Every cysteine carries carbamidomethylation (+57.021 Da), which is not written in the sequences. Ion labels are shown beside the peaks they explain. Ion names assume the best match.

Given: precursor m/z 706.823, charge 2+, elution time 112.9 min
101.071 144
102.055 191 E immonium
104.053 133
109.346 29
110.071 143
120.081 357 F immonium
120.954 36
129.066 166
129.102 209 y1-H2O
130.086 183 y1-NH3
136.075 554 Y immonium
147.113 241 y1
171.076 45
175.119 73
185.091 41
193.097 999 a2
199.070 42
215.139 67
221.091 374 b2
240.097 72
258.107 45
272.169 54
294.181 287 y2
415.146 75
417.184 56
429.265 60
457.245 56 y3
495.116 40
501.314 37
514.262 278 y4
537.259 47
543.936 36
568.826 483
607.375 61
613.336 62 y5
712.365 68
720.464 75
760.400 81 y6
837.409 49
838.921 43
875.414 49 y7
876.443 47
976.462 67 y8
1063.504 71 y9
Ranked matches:
  GYESTDFVGYFK (prob. 0.99)
Modified residues: none | Explained intensity: 64% | Backbone bonds with an ion: 10 of 11 | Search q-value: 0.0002 | From protein: Scinderin (Scin, Q60604) | Residues: 101-112 | Species: Mus musculus | Order not shown by the fragments: G1-Y2

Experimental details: The biological material was derived from Mus musculus. Recorded for this sample: strain: Pkd1 flox/flox; Pax8rtTA; TetOCre; material: primary kidney cell culture; extract: anti-Anks3 immunoprecipitate, 75 kDa gel band. For digestion, trypsin was used. The data come from Q Exactive Plus.